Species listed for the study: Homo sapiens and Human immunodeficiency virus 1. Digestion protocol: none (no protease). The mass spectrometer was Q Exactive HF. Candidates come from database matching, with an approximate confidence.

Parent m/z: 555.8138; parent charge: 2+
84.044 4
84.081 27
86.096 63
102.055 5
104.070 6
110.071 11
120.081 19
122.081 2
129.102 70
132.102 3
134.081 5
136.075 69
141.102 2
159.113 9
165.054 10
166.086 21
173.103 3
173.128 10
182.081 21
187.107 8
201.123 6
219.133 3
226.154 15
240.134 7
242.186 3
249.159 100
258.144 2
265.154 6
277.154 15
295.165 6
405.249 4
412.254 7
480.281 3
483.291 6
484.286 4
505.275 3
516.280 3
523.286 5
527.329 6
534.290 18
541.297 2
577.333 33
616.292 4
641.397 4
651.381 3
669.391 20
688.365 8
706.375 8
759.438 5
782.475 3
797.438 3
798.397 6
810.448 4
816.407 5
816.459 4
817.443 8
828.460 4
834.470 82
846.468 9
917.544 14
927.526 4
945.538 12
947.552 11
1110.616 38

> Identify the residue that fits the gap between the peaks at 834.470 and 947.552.
Taking the difference yields 113.082, in agreement with leucine or isoleucine (L/I), residue mass 113.084.

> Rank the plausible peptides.
YIKEPKSVF 99%

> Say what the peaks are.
{"y1": 166.086, "y2": 265.154, "y4": 480.281, "y5": 577.333, "y6": 706.375, "y7": 834.470, "y8": 947.552, "b2": 277.154, "b3": 405.249, "b4": 534.290, "b6": 759.438, "b7": 846.468, "b8": 945.538, "y6-18": 688.365, "y7-18": 816.459, "y7-17": 817.443, "b4-18": 516.280, "b7-18": 828.460, "b8-18": 927.526, "a2": 249.159, "a8": 917.544, "parent": 1110.616, "SV-28 internal": 159.113, "SV internal": 187.107, "PK internal": 226.154, "KE-18 internal": 240.134, "IK internal": 242.186, "KE internal": 258.144, "PKSV internal": 412.254, "KEPK internal": 483.291, "immonium E-18": 84.044, "immonium K-17": 84.081, "immonium L/I": 86.096, "immonium E": 102.055, "immonium F": 120.081, "immonium Y": 136.075}

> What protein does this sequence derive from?
Isoleucine--tRNA ligase, mitochondrial (IARS2, Q9NSE4, Homo sapiens), residues 851 to 859.